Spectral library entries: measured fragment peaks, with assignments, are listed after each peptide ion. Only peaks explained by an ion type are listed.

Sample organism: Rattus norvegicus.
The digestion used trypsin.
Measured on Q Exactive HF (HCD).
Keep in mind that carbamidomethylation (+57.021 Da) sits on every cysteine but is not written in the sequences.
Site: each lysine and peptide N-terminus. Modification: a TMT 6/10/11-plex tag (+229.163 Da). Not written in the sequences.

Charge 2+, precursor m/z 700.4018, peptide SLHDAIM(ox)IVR
> (110.072 68) <imm H>
> (112.088 12) <imm R-NH3>
> (158.093 19) <y1-NH3>
> (175.119 130) <y1>
> (230.171 158) <intact tag>
> (257.160 17) <y2-NH3>
> (289.209 13) <a1>
> (315.683 18) <y5-NH3^2>
> (317.203 46) <b1>
> (377.208 26) <b5^2>
> (402.292 14) <a2>
> (430.287 44) <b2>
> (433.752 19) <b6^2>
> (507.268 52) <b7^2>
> (539.353 12) <a3>
> (567.344 20) <b3>
> (654.433 87) <y6-CH4SO>
> (668.403 1000) <precursor-CH4SO^2>
> (682.373 120) <b4>
> (691.389 31) <precursor-H2O^2>
> (718.429 27) <y6>
> (769.461 24) <y7-CH4SO>
> (833.448 12) <y7>
> (866.493 24) <b6>
> (906.516 29) <y8-CH4SO>
> (970.508 19) <y8>
> (971.505 20) <y8+i>
> (1013.525 13) <b7>
> (1019.598 15) <y9-CH4SO>
Match probability: 99%